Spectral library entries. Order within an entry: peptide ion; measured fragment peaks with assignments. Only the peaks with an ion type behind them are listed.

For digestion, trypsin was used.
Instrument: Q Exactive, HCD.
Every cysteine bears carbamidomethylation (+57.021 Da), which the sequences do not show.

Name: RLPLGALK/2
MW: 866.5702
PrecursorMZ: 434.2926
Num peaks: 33
70.066 17 imm. P
84.081 30 imm. K-NH3
86.097 100 imm. L/I
101.108 1 imm. K
112.087 2 imm. R-NH3
129.102 45 y1-H2O
129.111 2 a1
130.086 34 y1-NH3
143.118 13 LG-CO internal
147.113 67 y1
171.112 9 LG internal
183.149 5 LP-CO internal
211.144 2 LP internal
242.186 1 y2-H2O
253.166 2 b2-NH3
260.197 19 y2
269.183 2 b5^2
270.191 2 b2
304.698 2 b6^2
331.234 3 y3
339.205 2 PLGA internal
388.256 2 y4
425.781 1 prec-NH3^2
426.282 2 prec-NH3^2+i
452.334 2 a4
480.329 1 b4
537.349 17 b5
580.393 14 a6
591.360 2 b6-NH3
598.387 3 y6
608.387 54 b6
693.476 27 a7
721.472 23 b7
How sure: 99%

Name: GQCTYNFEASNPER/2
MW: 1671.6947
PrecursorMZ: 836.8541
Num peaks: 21
120.081 5 imm. F
133.043 25 imm. C(cam)
136.076 14 imm. Y
169.060 19 b2-NH3
175.119 45 y1
186.088 49 b2
262.085 17 CT internal
346.117 31 b3
401.214 63 y3
515.259 30 y4
592.217 5 b5-H2O
602.288 49 y5
673.327 73 y6
707.254 12 b6-NH3
802.369 89 y7
828.351 5 prec-NH3^2
949.440 64 y8
1063.479 100 y9
1226.544 64 y10
1327.596 57 y11
1487.619 43 y12
How sure: 99%

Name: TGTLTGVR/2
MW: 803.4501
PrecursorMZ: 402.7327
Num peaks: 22
72.082 7 imm. V
74.061 31 a1
86.097 100 imm. L/I
131.081 9 a2
158.092 2 y1-NH3
159.077 19 b2
175.119 21 y1
187.144 8 TL-CO internal
197.128 5 TL-H2O internal
215.139 8 TL internal
242.113 6 b3-H2O
258.145 4 TGV internal
260.124 9 b3
314.692 12 y6-H2O^2
331.209 14 y3
343.203 12 y7-H2O^2
355.200 2 b4-H2O
393.727 6 prec-H2O^2
432.256 40 y4
545.340 18 y5
646.387 9 y6
703.410 6 y7
How sure: 99%

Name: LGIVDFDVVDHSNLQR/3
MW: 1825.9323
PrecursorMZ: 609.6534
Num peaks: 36
143.118 29 a2
171.113 29 b2
175.119 35 y1
185.165 26 IV-CO internal
213.160 11 IV internal
215.103 15 VD internal
235.108 10 DF-CO internal
263.104 13 DF internal
270.181 9 GIV internal
284.197 36 b3
303.177 9 y2
328.186 7 IVD internal
362.170 9 VDF internal
377.701 11 y6^2
378.129 31 DFD internal
385.211 7 GIVD internal
477.197 34 VDFD internal
484.748 10 y8^2
530.308 9 y4
534.286 30 y9^2
591.798 21 y10^2
617.337 28 y5
665.332 44 y11^2
713.838 7 y12-H2O^2
714.343 8 y12-H2O^2+i
722.844 96 y12^2
754.394 46 y6
763.377 8 y13-H2O^2
763.874 12 y13-H2O^2+i
772.378 100 y13^2
828.920 15 y14^2
857.430 48 y15^2
869.422 66 y7
968.492 56 y8
1067.557 13 y9
1182.594 13 y10
How sure: 99%

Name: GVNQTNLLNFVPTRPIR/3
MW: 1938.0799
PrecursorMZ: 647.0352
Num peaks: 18
157.097 17 b2
175.119 18 y1
271.139 13 b3
370.233 15 y6^2
493.301 7 y8^2
550.323 29 y9^2
606.864 49 y10^2
663.408 25 y11^2
711.909 12 y12-NH3^2
720.427 73 y12^2
762.438 7 y13-NH3^2
770.951 100 y13^2
826.472 20 y14-NH3^2
834.981 27 y14^2
874.480 7 b16-NH3^2
874.989 11 b16-NH3^2+i
883.490 21 y15-NH3^2
892.002 54 y15^2
How sure: 99%

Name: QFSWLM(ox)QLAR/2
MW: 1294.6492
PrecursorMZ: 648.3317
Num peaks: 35
101.071 12 a1
120.081 36 imm. F
159.091 75 imm. W
175.119 45 y1
207.113 5 FS-CO internal
235.107 7 FS internal
246.124 13 SW-CO internal
246.156 29 y2
248.139 60 a2
258.124 23 b2-H2O
259.106 12 b2-NH3
274.118 20 SW internal
276.134 32 b2
345.155 14 b3-H2O
346.139 9 b3-NH3
359.240 17 y3
363.166 12 b3
374.212 7 y6^2
458.735 8 y7-NH3^2
467.253 9 y7^2
487.299 30 y4
510.769 5 y8^2
532.214 18 b4-NH3
570.334 27 y5-CH4SO
617.307 5 y5-NH3
634.334 70 y5
639.326 100 prec-H2O^2
645.307 7 b5-NH3
683.419 40 y6-CH4SO
747.417 77 y6
869.502 17 y7-CH4SO
933.495 28 y7
956.529 51 y8-CH4SO
1020.528 70 y8
1167.591 6 y9
How sure: 99%